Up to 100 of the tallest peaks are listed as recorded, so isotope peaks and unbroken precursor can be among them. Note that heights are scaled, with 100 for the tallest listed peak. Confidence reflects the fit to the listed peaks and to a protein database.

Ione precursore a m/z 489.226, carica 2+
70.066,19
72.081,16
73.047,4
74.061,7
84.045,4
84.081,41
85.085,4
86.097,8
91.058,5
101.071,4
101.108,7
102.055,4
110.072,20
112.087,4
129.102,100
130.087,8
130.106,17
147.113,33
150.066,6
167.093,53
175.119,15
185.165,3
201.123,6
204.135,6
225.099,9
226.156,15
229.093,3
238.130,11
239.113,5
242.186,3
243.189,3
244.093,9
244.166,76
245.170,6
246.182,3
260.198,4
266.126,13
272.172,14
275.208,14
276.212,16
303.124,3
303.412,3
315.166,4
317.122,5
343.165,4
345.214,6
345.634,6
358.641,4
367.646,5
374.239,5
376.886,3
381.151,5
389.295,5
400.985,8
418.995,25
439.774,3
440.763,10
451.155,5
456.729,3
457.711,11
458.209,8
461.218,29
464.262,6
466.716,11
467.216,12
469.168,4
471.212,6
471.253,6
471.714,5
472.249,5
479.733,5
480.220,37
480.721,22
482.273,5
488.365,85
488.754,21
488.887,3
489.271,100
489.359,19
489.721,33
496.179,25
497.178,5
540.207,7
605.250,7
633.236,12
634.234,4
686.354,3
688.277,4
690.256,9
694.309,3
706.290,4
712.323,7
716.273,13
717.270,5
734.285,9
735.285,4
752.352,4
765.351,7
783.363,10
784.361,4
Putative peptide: H(+57.02)ADDHTPK
Match probability: 70%
Competing matches: (+57.02)-HADDHTPK (confidence 20%)
Localization is not certain.
Neutral mass: 976.437 Da
Peak identities, assuming the first: y1-H2O (129.10), y2 (244.17), a1 (167.09), imm K-NH3 (84.08), p-H2O^2 (480.22), y1 (147.11), b4 (496.18), p-H2O^2 isotope (480.72), imm H (110.07), imm P (70.07), y1-H2O isotope (130.11), y2-H2O (226.16), b2 (266.13), b6-H2O (716.27), b5 (633.24), a2 (238.13), y7 (783.36), b6 (734.29), y1-NH3 (130.09), imm T (74.06), y7-H2O (765.35), y6 (712.32), imm K (101.11), y4-H2O (464.26), y3 (345.21), y2 isotope (245.17), b3 (381.15), b6-H2O isotope (717.27), y4 (482.27), b5^2 (317.12), b6^2 (367.65), b4 isotope (497.18), internal DDHT (469.17), imm K-NH3 isotope (85.09), b5 isotope (634.23), b6-H2O^2 (358.64), b6 isotope (735.29), y7 isotope (784.36), a6 (706.29), y6-H2O (694.31)

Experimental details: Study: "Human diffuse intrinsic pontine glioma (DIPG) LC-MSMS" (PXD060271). Sample: Homo sapiens. Recorded for this sample: material: cells; extract: anti-Flag immunoprecipitation. Digestion enzyme: trypsin. How were the spectra acquired? On Q Exactive HF, using HCD.